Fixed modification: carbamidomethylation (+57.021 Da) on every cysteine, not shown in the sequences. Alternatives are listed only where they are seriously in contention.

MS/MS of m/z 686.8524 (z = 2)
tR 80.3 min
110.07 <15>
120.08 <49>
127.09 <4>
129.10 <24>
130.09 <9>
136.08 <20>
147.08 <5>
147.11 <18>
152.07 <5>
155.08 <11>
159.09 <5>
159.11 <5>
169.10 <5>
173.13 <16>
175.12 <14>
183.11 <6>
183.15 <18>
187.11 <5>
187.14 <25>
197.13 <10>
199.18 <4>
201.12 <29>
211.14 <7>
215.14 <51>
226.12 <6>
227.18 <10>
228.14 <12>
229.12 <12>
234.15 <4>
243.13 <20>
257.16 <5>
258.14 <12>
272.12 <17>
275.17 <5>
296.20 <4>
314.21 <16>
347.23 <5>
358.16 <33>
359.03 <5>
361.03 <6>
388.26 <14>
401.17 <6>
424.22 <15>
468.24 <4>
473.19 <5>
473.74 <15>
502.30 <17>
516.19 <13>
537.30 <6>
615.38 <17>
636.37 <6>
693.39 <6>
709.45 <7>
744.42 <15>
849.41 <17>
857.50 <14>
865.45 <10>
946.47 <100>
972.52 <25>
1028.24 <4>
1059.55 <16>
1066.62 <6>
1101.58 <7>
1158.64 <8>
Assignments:
129.10  y(1)-H2O+
130.09  y(1)-NH3+
147.11  y(1)+
257.16  y(2)-H2O+
258.14  y(2)-NH3+
272.12  b(2)+
275.17  y(2)+
358.16  int IED
388.26  y(3)+
401.17  b(3)+
502.30  y(4)+
516.19  b(4)+
615.38  y(5)+
744.42  y(6)+
857.50  y(7)+
1101.58  y(9)+
Rank 1: (+43.01)-DIEDLELNLQK (0.85)
Chemical formula: C58H97N15O23 | Explained intensity: 26% | Backbone bonds with an ion: 9 of 10 | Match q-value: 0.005 | Source protein: Myosin heavy chain, muscle isoform X13 (LOC409843, A0A7M7IMM0) | Neutral mass: 1371.690 Da | Stretches of unproven order: D1-I2

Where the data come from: The sample was taken from Apis mellifera. Nurse bee antennae homogenized in liquid nitrogen, urea/thiourea/CHAPS lysis, trypsin digestion, high pH reversed-phase fractionation into 7 fractions; nano-LC-MS/MS on Q Exactive HF with EASY-nLC 1200; label-free quantification in PEAKS. The peptides result from digestion with trypsin.